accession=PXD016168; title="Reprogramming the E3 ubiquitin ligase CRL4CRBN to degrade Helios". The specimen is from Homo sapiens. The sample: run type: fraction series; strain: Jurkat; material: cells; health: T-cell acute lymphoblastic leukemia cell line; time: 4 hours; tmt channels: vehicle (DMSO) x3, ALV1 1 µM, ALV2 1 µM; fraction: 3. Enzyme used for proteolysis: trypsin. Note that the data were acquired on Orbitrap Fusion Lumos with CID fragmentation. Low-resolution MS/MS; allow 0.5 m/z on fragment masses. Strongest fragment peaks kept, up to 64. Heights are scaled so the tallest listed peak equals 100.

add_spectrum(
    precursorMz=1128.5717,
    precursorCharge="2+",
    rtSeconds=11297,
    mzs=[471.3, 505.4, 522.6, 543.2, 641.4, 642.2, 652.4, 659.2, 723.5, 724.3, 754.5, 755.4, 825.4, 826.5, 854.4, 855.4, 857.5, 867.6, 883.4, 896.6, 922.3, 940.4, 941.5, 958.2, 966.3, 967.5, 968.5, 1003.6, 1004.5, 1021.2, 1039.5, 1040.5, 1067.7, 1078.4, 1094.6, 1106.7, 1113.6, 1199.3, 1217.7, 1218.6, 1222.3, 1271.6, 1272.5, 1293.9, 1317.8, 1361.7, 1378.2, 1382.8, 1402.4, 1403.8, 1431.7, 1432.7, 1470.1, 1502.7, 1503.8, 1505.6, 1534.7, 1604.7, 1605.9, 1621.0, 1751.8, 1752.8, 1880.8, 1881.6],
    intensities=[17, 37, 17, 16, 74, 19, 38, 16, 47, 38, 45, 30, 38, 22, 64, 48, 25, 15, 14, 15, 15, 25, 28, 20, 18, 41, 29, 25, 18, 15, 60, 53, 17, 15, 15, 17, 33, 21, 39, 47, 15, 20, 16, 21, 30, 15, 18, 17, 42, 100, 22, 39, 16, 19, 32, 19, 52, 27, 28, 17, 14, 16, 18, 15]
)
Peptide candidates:
#1 (ac)-ADLEAVLADVSYLMAM(ox)EK(tmt) (99%)
Elemental formula: C96[13C]4H163N20[15N]O33S2 | Theoretical neutral mass: 2255.1268 Da | Explained intensity: 45% | Cleavages seen: 13 of 17 | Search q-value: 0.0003 | Neutral mass: 2255.129 Da
Fragment assignments: 641.4 b(6), 854.4 y(5), 1039.5 b(10), 723.5 y(4), 754.5 b(7), 967.5 y(6), 1217.7 y(8), 652.4 y(3), 825.4 b(8), 505.4 y(2), 968.5 y(6) isotope, 1605.9 b(15) isotope, 1604.7 b(15), 940.4 b(9), 826.5 b(8) isotope, 1431.7 y(10), 958.2 y(15)^2+, 1271.6 b(12)-H2O, 1502.7 y(11), 1880.8 b(17), 471.3 b(4), 1752.8 b(16) isotope, 1272.5 b(12)-H2O isotope, 659.2 y(9)^2+, 1881.6 b(17) isotope, 922.3 b(9)-H2O, 1751.8 b(16)